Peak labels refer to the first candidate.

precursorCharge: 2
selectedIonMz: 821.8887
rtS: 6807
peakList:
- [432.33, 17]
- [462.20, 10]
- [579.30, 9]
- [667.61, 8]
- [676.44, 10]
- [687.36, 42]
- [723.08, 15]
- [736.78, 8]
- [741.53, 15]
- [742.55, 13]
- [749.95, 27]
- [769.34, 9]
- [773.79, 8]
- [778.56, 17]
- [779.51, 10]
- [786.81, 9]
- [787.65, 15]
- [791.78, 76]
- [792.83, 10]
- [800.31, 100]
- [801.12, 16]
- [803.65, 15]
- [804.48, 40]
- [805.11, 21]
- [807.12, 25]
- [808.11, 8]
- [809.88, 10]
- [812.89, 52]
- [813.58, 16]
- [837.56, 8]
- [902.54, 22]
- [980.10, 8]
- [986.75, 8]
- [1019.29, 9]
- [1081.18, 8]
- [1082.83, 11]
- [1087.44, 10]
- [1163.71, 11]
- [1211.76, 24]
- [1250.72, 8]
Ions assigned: 432.33 [y4]; 787.65 [y7]; 902.54 [y8]; 1163.71 [y10]; 676.44 [y12^2]; 749.95 [y13^2]; 741.53 [b6]; 1211.76 [b10]; 667.61 [y12-H2O^2]; 462.20 [b4-H2O]; 812.89 [p-H2O^2]
Match: (+43.01)-TFTSNFDNQIGLDK (strong)
Modifications: carbamylation on the N-terminus
Elemental formula: C71H107N19O26
Monoisotopic mass: 1641.7635 Da
Share of listed intensity explained: 28%
Neutral mass: 1641.763 Da
Residues the ladder does not order: T3-S4, N5-F6, N8-I10, G11-K14

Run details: Sample source (organism): Bacillus subtilis subsp. subtilis str. 168. Experimental condition: strain: 168 trp+; material: cells; extract: Lys-C digest; method: LTQ Orbitrap Elite, CID. The experiment used CID for fragmentation. Fragment tolerance: 0.5 m/z.